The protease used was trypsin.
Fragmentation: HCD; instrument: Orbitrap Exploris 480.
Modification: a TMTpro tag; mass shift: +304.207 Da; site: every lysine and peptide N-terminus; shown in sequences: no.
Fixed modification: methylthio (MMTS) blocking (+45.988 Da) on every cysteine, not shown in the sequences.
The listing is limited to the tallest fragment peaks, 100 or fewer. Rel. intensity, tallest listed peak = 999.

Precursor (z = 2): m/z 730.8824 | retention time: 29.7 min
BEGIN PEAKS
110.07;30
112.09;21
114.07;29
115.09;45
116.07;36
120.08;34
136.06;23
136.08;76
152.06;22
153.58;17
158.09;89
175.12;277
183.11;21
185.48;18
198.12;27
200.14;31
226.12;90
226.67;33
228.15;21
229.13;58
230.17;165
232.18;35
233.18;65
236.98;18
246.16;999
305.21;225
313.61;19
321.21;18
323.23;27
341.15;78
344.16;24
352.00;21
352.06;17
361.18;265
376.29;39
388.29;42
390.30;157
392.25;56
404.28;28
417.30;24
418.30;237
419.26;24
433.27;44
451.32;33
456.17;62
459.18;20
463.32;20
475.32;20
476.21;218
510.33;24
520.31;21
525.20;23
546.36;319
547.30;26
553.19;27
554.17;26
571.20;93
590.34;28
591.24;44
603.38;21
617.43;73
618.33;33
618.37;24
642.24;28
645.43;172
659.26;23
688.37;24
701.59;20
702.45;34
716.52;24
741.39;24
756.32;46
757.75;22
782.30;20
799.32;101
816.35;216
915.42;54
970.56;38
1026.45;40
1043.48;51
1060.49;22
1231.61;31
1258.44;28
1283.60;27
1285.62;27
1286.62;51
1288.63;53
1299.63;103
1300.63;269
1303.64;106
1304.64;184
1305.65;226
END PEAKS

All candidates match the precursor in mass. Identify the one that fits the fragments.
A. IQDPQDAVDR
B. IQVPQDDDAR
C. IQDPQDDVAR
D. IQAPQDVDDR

Choose B, IQVPQDDDAR.

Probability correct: 99%
Labelled peaks: 112.09 = immonium R-NH3, 158.09 = y1-NH3, 175.12 = y1, 198.12 = int. PQ-CO, 226.12 = int. PQ, 228.15 = y2-H2O, 229.13 = y2-NH3, 246.16 = y2, 305.21 = cleaved tag, 341.15 = int. PQD, 344.16 = y3-NH3, 361.18 = y3, 390.30 = a1, 418.30 = b1, 456.17 = int. PQDD, 459.18 = y4-NH3, 476.21 = y4, 546.36 = b2, 571.20 = int. PQDDD, 591.24 = y5, 617.43 = a3, 642.24 = int. PQDDDA, 645.43 = b3, 799.32 = y7-NH3, 816.35 = y7, 915.42 = y8, 1026.45 = y9-NH3, 1043.48 = y9